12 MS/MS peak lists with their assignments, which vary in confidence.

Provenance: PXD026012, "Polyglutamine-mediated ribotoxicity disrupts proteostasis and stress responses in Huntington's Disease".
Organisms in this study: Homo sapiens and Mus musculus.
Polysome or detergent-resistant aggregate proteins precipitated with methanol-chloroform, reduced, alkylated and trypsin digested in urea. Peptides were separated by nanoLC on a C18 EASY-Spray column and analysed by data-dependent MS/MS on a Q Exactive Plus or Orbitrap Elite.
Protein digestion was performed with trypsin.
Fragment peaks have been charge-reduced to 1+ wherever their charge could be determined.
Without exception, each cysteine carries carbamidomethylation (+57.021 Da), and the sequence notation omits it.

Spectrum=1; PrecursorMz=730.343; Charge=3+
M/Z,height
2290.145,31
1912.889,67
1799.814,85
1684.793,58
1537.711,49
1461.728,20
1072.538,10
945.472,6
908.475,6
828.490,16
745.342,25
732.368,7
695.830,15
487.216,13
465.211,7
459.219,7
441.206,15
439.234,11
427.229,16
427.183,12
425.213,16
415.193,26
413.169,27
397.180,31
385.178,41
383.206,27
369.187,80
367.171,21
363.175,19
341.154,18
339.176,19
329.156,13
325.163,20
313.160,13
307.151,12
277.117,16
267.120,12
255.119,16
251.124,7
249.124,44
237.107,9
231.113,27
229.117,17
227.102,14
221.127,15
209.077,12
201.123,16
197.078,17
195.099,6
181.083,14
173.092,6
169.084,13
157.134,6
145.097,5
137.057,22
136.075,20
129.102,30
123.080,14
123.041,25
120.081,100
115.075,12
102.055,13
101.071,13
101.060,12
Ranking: unknown
Measured neutral mass: 2188.007 Da

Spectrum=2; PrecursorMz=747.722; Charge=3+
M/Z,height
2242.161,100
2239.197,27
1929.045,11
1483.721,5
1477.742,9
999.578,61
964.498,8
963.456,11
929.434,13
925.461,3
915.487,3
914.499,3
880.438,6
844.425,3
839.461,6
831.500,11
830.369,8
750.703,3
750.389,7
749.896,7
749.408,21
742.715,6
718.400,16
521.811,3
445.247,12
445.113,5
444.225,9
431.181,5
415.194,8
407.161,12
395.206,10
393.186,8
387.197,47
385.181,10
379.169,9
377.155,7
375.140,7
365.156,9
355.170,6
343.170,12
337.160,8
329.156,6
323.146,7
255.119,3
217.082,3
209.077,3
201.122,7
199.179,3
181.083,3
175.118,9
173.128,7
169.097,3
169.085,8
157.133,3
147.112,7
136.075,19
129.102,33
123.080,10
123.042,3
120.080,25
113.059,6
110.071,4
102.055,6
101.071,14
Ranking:
  CK(cr)DISSAVQANPALTELSLR - 0.35
Measured neutral mass: 2240.144 Da
Fragment matches: 175.118 y1 | 718.400 y6 | 999.578 y9 | 830.369 b7 | 929.434 b8 | 101.071 Imm-Q | 102.055 Imm-E

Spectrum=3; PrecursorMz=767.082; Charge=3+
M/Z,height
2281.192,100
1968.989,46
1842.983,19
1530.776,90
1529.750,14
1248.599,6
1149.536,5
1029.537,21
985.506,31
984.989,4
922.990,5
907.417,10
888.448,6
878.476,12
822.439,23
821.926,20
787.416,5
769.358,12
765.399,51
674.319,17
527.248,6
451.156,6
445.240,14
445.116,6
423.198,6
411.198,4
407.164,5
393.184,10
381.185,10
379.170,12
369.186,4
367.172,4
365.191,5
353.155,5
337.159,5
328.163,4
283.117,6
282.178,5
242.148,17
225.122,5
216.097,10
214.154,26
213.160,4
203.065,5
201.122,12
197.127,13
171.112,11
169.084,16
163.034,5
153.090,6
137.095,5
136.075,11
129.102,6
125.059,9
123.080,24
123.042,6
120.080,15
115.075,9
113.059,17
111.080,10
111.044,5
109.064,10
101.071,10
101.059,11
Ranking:
  QLSQSLLPAIVELAEDAKW(diox)R - 0.40
Measured neutral mass: 2298.224 Da
Fragment matches: 393.184 y2 | 907.417 y7 | 1149.536 y9 | 1248.599 y10 | 765.399 y13^2 | 821.926 y14^2 | 878.476 y15^2 | 1842.983 y16 | 1029.537 y18^2 | 242.148 b2 | 225.122 b2-17 | 101.071 a1 | 214.154 a2 | 282.178 internal LPA

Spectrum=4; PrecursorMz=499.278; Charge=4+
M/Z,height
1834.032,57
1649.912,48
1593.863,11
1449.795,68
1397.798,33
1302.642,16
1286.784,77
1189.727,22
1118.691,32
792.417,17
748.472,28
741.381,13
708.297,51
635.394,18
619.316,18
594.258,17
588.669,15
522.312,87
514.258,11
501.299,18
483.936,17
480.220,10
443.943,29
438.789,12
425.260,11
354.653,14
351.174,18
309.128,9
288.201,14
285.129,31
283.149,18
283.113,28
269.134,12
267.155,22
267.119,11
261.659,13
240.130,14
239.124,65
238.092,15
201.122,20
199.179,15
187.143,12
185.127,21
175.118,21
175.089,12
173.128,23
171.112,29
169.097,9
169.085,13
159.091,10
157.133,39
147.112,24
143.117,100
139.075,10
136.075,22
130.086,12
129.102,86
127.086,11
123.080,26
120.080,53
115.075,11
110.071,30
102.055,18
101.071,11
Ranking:
  (carb)-GHLENNPALEKLLPHIR - 0.90
PTMs: carbamylation on the N-terminus; Theoretical neutral mass: 1993.0857 Da; Share of listed intensity explained: 31%; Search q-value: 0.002; Measured neutral mass: 1993.083 Da; Order taken from the database: G1-H2, L9-E10
Fragment matches: 175.118 y1 | 288.201 y2 | 425.260 y3 | 522.312 y4 | 261.659 y4^2 | 635.394 y5 | 748.472 y6 | 438.789 y7^2 | 1118.691 y9 | 1189.727 y10 | 1286.784 y11 | 238.092 b2 | 351.174 b3 | 480.220 b4 | 594.258 b5 | 708.297 b6 | 354.653 b6^2 | 102.055 Imm-E | 110.071 Imm-H

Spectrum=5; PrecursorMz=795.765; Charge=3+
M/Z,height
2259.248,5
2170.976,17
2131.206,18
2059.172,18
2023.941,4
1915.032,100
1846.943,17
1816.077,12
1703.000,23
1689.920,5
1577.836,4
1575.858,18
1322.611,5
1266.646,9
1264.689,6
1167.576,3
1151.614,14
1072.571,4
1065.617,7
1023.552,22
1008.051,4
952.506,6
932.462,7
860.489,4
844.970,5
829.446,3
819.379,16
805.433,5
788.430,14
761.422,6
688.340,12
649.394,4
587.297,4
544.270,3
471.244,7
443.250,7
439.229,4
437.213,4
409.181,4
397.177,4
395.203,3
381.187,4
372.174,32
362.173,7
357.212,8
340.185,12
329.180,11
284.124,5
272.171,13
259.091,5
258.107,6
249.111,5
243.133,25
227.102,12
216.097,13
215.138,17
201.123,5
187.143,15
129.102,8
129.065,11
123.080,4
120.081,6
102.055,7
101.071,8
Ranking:
  IEEVPELPLVVEDKVEGYK(lac)K - 0.25
  IEEVPELPLVVEDK(lac)VEGYKK - 0.10
The fragments leave the site open.
Measured neutral mass: 2384.273 Da
Fragment matches (top candidate): 1167.576 y9 | 1266.646 y10 | 1575.858 y13 | 788.430 y13^2 | 844.970 y14^2 | 1915.032 y16 | 243.133 b2 | 372.174 b3 | 471.244 b4 | 1689.920 b15 | 129.102 y1-18 | 215.138 a2 | 443.250 a4 | 340.185 internal PEL | 357.212 internal KVE | 102.055 Imm-E

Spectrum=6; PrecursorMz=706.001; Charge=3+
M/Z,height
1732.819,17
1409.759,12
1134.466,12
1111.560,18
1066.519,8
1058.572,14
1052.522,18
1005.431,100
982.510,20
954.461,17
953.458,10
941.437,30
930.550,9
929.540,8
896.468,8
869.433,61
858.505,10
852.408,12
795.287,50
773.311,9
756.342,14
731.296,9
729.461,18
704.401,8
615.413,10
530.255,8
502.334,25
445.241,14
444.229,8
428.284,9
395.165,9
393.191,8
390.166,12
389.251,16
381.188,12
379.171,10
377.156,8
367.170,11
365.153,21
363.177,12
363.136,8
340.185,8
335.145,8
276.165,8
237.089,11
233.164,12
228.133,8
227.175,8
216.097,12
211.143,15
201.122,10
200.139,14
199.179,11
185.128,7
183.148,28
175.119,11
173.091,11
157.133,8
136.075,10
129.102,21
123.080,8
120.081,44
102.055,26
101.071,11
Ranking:
  TNGKEPELLEPIPYEFM(ox)A plus a sodium ion in place of a proton (+21.982 Da), site not determined - 0.90
Measured neutral mass: 2114.981 Da
Fragment matches: 237.089 y2 | 795.287 y6 | 1005.431 y8 | 1134.466 y9 | 216.097 b2 | 530.255 b5 | 756.342 b7 | 869.433 b8 | 982.510 b9 | 1111.560 b10 | 1732.819 b15 | 173.091 y2-64 | 731.296 y6-64 | 941.437 y8-64 | 852.408 b8-17 | 340.185 internal PEL | 102.055 Imm-E | 120.081 Imm-F | 136.075 Imm-Y

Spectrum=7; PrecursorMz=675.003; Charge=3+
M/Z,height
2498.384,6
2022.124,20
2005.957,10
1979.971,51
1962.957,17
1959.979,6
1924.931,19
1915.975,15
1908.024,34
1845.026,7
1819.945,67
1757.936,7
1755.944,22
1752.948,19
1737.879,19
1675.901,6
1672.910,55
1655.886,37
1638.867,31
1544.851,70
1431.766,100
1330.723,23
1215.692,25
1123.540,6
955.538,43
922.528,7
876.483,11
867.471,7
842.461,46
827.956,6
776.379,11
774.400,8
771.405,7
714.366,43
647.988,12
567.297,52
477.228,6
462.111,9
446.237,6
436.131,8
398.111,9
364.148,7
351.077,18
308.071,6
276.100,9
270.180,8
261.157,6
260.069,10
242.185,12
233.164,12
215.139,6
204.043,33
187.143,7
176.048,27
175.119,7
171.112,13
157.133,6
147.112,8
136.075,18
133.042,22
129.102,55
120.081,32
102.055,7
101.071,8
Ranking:
  (carb)-CM(ox)QLTDFILKFPHSAR - 0.85
PTMs: carbamylation on the N-terminus and oxidation on M2; Theoretical neutral mass: 2021.9815 Da; Share of listed intensity explained: 62%; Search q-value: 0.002; Measured neutral mass: 2021.987 Da; Order taken from the database: F7-I8, P12-A15
Fragment matches: 175.119 y1 | 567.297 y5 | 714.366 y6 | 842.461 y7 | 955.538 y8 | 1215.692 y10 | 1330.723 y11 | 1431.766 y12 | 1544.851 y13 | 1672.910 y14 | 1819.945 y15 | 204.043 b1 | 351.077 b2 | 1655.886 y14-17 | 827.956 y14-18^2 | 1755.944 y15-64 | 462.111 b3-17 | 176.048 a1 | 187.143 internal LT-28 | 215.139 internal LT | 233.164 internal FI-28 | 242.185 internal LK | 261.157 internal FI | 276.100 internal M(ox)Q | 364.148 internal TDF | 101.071 Imm-Q | 120.081 Imm-F | 133.042 Imm-C(cam)

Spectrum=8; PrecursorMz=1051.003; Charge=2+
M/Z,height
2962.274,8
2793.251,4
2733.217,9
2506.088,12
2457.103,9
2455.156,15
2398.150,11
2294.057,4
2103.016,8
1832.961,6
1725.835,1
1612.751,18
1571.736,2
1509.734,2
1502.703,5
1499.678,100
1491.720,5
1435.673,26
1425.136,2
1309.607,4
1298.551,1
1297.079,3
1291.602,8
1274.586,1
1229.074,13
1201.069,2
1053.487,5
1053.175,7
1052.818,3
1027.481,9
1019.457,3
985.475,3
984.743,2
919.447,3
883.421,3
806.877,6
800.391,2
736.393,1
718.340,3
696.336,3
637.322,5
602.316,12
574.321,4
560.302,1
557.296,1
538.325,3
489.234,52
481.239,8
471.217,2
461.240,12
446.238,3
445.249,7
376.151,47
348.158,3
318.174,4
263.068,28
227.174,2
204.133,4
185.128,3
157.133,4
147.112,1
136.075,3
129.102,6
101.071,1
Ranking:
  DM(ox)IILPEM(diox)VGSMVGVYNGK - 0.60
  DM(ox)IILPEMVGSM(diox)VGVYNGK - 0.30
The fragments leave the site open.
Measured neutral mass: 2099.991 Da
Fragment matches (top candidate): 147.112 y1 | 204.133 y2 | 318.174 y3 | 481.239 y4 | 637.322 y6 | 736.393 y7 | 1499.678 y14 | 1612.751 y15 | 806.877 y15^2 | 1725.835 y16 | 263.068 b2 | 376.151 b3 | 489.234 b4 | 602.316 b5 | 129.102 y1-18 | 471.217 b4-18 | 348.158 a3 | 461.240 a4 | 574.321 a5 | 227.174 internal II | 136.075 Imm-Y

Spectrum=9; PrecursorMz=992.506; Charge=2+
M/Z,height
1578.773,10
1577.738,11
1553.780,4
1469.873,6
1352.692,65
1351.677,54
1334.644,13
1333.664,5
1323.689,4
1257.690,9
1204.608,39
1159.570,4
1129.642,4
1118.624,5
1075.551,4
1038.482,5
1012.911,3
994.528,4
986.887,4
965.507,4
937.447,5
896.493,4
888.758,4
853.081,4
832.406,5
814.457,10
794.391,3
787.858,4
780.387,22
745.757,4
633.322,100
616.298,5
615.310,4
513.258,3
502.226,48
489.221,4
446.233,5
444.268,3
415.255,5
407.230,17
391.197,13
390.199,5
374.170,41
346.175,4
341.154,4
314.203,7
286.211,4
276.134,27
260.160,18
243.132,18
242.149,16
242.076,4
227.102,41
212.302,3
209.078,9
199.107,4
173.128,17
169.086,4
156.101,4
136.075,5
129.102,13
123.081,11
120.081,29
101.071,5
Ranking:
  K(lac)LTGKDVNFEFPEFQL - 0.25
  KLTGK(lac)DVNFEFPEFQL - 0.10
The fragments leave the site open.
Measured neutral mass: 1982.997 Da
Fragment matches (top candidate): 260.160 y2 | 407.230 y3 | 633.322 y5 | 780.387 y6 | 314.203 b2 | 415.255 b3 | 814.457 b7 | 1075.551 b9 | 1204.608 b10 | 1351.677 b11 | 242.149 y2-18 | 243.132 y2-17 | 390.199 y3-17 | 615.310 y5-18 | 616.298 y5-17 | 1038.482 y8-18 | 1333.664 b11-18 | 1334.644 b11-17 | 173.128 a1 | 286.211 a2 | 1323.689 a11 | 199.107 internal PE-28 | 227.102 internal PE | 276.134 internal FQ | 374.170 internal EFP | 502.226 internal PEFQ | 101.071 Imm-Q | 120.081 Imm-F | 1352.692 b11 isotope

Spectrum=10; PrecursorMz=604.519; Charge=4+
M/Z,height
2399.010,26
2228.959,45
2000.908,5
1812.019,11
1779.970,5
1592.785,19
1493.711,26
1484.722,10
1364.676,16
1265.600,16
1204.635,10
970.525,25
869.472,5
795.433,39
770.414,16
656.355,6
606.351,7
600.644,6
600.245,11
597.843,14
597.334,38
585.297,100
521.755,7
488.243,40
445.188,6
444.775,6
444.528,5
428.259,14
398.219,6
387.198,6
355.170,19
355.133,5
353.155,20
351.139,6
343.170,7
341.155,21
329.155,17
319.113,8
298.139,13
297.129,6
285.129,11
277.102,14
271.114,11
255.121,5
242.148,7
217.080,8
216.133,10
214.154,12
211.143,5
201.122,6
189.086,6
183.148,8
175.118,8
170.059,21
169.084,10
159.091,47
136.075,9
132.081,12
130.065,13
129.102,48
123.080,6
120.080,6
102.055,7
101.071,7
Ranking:
  WCDKSDEDDWSK(cr)PLPPSER - 0.30
  WCDK(cr)SDEDDWSKPLPPSER - 0.10
The fragments leave the site open.
Measured neutral mass: 2414.047 Da
Fragment matches (top candidate): 175.118 y1 | 488.243 y4 | 585.297 y5 | 795.433 y7 | 398.219 y7^2 | 2228.959 y18 | 102.055 Imm-E | 159.091 Imm-W

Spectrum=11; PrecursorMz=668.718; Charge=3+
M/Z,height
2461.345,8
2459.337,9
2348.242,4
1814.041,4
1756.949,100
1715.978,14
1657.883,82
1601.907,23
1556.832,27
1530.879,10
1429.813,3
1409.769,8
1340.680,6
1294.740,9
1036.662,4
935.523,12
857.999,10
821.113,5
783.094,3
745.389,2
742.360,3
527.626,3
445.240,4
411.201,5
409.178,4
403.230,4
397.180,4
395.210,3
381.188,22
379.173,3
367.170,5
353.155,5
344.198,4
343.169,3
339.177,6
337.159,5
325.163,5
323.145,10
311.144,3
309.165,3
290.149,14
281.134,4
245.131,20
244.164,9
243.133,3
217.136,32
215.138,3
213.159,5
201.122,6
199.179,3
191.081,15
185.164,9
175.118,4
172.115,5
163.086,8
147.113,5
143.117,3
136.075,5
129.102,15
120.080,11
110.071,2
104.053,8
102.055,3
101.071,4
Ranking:
  (carb)-FVIATSTKVDISDVKIPK - 0.40
Measured neutral mass: 2003.132 Da
Fragment matches: 147.113 y1 | 244.164 y2 | 1429.813 y13 | 1530.879 y14 | 1601.907 y15 | 857.999 y16^2 | 1814.041 y17 | 191.081 b1 | 290.149 b2 | 403.230 b3 | 129.102 y1-18 | 745.389 b7-18 | 163.086 a1 | 120.080 Imm-F

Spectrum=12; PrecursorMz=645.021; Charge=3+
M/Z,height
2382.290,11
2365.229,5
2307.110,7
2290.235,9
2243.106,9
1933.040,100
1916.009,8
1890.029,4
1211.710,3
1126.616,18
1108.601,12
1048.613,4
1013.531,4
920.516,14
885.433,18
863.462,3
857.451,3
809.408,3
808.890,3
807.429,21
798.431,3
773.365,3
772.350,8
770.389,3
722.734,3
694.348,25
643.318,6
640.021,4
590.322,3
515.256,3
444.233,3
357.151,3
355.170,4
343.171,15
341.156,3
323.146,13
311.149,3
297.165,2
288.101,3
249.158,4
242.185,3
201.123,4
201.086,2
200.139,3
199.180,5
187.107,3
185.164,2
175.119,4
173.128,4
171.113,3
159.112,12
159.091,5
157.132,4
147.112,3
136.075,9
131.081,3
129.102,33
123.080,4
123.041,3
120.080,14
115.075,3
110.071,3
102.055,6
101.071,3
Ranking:
  (carb)-SRLDQELKLIGEYGLR - 0.80
Measured neutral mass: 1932.041 Da
Fragment matches: 175.119 y1 | 694.348 y6 | 807.429 y7 | 920.516 y8 | 1048.613 y9 | 515.256 b4 | 643.318 b5 | 772.350 b6 | 885.433 b7 | 1013.531 b8 | 1126.616 b9 | 1108.601 b9-18 | 1933.040 prec | 101.071 Imm-Q | 102.055 Imm-E | 136.075 Imm-Y